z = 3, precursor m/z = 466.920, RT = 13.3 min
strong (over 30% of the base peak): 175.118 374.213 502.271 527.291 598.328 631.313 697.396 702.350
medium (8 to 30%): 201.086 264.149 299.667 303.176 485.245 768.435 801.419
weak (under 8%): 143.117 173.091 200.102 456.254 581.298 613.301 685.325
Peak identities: 175.118 y1; 303.176 y2; 374.213 y3; 502.271 y4; 631.313 y5; 702.350 y6; 801.419 y7; 456.254 b4; 527.291 b5; 264.149 b5(2+); 598.328 b6; 299.667 b6(2+); 697.396 b7; 768.435 b8; 485.245 y4-NH3; 613.301 y5-H2O; 685.325 y6-NH3; 581.298 b6-NH3; 173.091 int AE-CO; 200.102 int QA; 201.086 int AE
Candidate: KQAQAAVAEQAQR
Conf.: confident
Chemical formula: C57H99N21O20
Calculated mass: 1397.7375 Da
Bonds covered: 9 of 12

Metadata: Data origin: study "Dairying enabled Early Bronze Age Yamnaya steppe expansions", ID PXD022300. Conditions of this sample: organism: Homo sapiens; material: dental calculus (ancient). Enzymatic digestion was performed using trypsin. These spectra were measured on Q Exactive HF.